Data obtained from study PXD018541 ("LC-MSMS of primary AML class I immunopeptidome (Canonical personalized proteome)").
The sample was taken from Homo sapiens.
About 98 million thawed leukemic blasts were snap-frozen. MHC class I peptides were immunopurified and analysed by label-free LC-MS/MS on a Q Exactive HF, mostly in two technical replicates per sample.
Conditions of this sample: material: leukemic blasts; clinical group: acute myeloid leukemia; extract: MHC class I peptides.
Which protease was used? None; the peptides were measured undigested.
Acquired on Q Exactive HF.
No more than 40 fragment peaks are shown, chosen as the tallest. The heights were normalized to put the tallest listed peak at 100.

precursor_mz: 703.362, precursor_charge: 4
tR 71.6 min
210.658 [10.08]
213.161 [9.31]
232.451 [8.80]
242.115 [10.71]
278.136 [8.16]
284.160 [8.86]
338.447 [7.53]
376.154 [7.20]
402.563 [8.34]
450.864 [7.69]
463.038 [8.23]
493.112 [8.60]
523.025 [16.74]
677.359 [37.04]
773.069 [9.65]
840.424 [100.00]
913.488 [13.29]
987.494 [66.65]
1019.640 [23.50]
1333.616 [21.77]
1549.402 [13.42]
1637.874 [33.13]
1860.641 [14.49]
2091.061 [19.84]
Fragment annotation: 278.136 -> y3 | 677.359 -> y7 | 840.424 -> y8 | 987.494 -> y9 | 1019.640 -> b9 | 1637.874 -> b14 | 376.154 -> internal PYD
Proposed peptide: KLAKHKELAPYDENWFYTRAASTA [90%]
Modifications: none
Monoisotopic mass: 2809.4188 Da
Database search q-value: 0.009
Source protein: Small ribosomal subunit protein eS19 (RPS19, P39019)
Location: 38-61
Measured neutral mass: 2809.419 Da